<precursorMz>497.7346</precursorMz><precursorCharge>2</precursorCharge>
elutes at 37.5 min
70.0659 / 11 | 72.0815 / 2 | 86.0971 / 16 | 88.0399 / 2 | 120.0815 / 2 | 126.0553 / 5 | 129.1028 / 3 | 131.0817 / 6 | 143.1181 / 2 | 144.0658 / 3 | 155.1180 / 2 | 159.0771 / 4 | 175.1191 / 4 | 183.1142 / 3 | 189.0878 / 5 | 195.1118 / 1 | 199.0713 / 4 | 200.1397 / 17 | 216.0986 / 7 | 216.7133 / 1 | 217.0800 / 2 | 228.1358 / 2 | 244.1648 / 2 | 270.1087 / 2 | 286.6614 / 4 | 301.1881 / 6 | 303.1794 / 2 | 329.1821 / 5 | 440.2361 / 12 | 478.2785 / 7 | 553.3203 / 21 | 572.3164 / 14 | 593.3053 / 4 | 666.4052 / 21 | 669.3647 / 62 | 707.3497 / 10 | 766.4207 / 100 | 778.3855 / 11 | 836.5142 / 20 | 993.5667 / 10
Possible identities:
- DTANDGFVR 90%
Error: +3.1 ppm
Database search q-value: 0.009
Residues the ladder does not order: D1-T2, G6-V8
Labelled peaks: 778.39 (y7); 707.35 (y6); 478.28 (y4); 189.09 (a2); 175.12 (y1); 199.07 (b2-H2O); 593.31 (y5); 270.11 (b3-H2O); 88.04 (a1); 217.08 (b2); 120.08 (imm F); 72.08 (imm V)
Looks chimeric with: SAGLILHQR (2+, m/z 497.79): 159.08 (b2); 216.10 (b3); 303.18 (y2); 329.18 (b4); 440.24 (y3); 553.32 (y4); 666.41 (y5); 836.51 (y7)

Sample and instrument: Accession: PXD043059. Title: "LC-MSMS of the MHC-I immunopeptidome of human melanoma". Species: Homo sapiens. Conditions of this sample: extract: MHC class I immunoprecipitated peptides. The peptides were not produced by a protease digestion step. Measurements were performed with orbitrap as the instrument.